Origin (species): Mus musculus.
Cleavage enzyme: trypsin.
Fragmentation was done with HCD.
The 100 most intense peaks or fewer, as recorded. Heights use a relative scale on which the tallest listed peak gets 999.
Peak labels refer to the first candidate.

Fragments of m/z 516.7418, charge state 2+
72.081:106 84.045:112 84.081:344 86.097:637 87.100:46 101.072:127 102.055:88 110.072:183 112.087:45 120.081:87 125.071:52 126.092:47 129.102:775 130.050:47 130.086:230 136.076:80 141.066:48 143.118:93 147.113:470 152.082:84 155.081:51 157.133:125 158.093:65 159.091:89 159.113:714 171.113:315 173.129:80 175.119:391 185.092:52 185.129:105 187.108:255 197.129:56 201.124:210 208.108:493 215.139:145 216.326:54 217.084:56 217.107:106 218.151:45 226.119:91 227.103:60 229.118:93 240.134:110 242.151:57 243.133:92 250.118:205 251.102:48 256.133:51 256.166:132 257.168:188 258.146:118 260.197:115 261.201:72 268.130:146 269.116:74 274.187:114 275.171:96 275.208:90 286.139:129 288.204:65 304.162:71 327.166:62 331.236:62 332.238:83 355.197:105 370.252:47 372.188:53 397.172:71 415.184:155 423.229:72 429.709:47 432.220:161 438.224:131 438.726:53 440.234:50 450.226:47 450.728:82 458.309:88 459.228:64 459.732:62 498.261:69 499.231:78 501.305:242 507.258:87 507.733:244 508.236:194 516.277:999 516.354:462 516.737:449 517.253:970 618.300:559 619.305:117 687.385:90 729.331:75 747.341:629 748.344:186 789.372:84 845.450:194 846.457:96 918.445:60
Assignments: 175.119 [y1] | 304.162 [y2] | 432.220 [y3] | 618.300 [y4] | 747.341 [y5] | 438.224 [y6++] | 286.139 [b2] | 415.184 [b3] | 729.331 [b5] | 158.093 [y1-NH3] | 429.709 [y6-NH3++] | 268.130 [b2-H2O] | 269.116 [b2-NH3] | 397.172 [b3-H2O] | 130.050 [a1] | 258.146 [a2] | 507.733 [p-H2O++] | 84.045 [immonium E-H2O] | 84.081 [immonium K-NH3] | 101.072 [immonium Q] | 102.055 [immonium E] | 112.087 [immonium R-NH3] | 159.091 [immonium W] | 438.726 [y6++ isotope] | 508.236 [p-H2O++ isotope] | 619.305 [y4 isotope] | 748.344 [y5 isotope]
Matches:
* (ac)-DKEWQER, 0.80
Measured neutral mass: 1031.469 Da